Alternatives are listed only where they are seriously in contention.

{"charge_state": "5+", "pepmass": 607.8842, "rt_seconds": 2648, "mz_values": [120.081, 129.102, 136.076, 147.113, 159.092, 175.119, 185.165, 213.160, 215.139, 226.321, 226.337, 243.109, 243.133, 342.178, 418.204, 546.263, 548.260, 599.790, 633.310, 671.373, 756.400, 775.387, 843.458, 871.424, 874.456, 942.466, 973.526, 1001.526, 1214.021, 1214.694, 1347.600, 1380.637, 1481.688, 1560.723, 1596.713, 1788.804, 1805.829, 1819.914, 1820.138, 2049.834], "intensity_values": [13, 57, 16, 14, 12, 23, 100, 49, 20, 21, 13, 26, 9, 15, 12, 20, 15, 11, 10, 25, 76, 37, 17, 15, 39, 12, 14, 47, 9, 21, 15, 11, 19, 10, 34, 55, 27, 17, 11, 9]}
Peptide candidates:
1. VLEPTSTHESEHQSGAWC(+57.02)KDPLQAGDR (prob. 90%)
Mods: carbamidomethylation on C18 | Elemental formula: C127H195N39O46S | Calculated monoisotopic mass: 3034.3839 Da | Explained intensity: 32% | Species: Rattus norvegicus | Measured neutral mass: 3034.385 Da | Stretches of unproven order: V1-L2, E3-Q13, S14-K19, P21-L22, A24-D26
Identified fragments:
Imm-W	159.092
y1	175.119
a2	185.165
b2	213.160
y4	418.204
y5	546.263
y7	756.400
y8	871.424
y14	1560.723
Likely interfering peptide: GGQVVNLMNQR (2+), giving b3 243.109, b4 342.178, y4 548.260, y6 775.387, y7 874.456, y8 973.526

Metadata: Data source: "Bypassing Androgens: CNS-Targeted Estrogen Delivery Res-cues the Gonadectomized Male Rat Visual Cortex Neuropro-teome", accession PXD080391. Sampled organism(s): Rattus norvegicus. Proteins were digested with trypsin. The instrument used was Orbitrap Exploris 480.